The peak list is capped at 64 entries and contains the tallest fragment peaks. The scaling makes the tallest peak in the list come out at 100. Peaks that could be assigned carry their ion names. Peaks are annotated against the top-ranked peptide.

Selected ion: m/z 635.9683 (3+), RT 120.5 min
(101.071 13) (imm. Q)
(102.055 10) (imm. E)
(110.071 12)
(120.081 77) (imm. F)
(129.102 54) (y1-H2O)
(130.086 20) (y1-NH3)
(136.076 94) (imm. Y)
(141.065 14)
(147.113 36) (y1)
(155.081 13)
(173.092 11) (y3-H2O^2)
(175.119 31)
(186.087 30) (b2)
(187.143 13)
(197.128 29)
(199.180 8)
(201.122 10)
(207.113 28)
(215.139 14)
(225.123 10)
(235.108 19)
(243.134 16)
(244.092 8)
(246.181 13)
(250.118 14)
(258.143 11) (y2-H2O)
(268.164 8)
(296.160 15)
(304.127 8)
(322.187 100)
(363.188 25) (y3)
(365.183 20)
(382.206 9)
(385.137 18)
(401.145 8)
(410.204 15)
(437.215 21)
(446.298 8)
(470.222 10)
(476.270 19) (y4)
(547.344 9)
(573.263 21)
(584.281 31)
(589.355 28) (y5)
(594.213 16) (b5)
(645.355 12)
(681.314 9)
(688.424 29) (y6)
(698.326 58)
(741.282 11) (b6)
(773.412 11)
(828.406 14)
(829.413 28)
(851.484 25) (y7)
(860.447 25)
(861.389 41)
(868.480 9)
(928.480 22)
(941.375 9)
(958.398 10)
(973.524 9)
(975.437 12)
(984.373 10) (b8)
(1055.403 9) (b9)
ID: GQKC(triox)EFQDAYVLLSEK
Certainty: fairly confident
Runners-up: none in contention
Molecular formula: C82H128N20O30S
Theoretical neutral mass: 1904.8826 Da
Explained intensity: 39%
Precursor neutral mass: 1904.883 Da

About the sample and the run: The specimen is from Mus musculus. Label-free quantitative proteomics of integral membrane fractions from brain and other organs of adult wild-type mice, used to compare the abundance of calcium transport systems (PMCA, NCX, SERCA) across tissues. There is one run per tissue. Conditions of this sample: genotype: wild type; material: forebrain; extract: integral membrane fraction (carbonate-extracted); time: adult. Proteins were cut into peptides with trypsin.